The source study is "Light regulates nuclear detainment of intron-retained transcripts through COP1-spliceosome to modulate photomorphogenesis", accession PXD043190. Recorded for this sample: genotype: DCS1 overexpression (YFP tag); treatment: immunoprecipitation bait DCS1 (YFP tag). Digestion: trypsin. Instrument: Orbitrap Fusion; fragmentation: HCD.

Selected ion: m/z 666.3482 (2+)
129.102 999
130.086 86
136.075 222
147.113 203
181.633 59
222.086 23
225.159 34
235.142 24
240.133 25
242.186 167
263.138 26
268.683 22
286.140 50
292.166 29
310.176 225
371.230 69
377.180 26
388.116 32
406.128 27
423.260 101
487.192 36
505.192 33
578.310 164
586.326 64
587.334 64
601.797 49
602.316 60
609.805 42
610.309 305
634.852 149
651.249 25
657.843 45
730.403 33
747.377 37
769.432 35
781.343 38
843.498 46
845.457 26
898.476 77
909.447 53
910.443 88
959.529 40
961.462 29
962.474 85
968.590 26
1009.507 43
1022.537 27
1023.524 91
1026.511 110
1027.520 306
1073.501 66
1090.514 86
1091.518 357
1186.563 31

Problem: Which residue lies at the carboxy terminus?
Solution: Lysine, i.e. K.

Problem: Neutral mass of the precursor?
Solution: In daltons, 1330.682, from (m/z − 1.00728) × 2.

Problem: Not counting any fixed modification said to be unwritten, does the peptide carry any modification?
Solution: Yes, it has oxidation on M5.

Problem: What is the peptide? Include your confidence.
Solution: LKEEM[+15.9949]VYLYK
Estimated confidence: near certain, 99%

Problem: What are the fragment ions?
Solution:
  129.102 y1-H2O
  130.086 y1-NH3
  136.075 Imm-Y
  147.113 y1
  225.159 b2-NH3
  242.186 b2
  292.166 y2-H2O
  310.176 y2
  371.230 b3
  388.116 internal-EEM[+15.9949]-H2O
  406.128 internal-EEM[+15.9949]
  423.260 y3
  586.326 y4
  609.805 y9(2+)
  657.843 precursor-NH3(2+)
  909.447 b7
  961.462 y7
  1022.537 b8
  1026.511 y8-CH4SO
  1073.501 y8-NH3
  1090.514 y8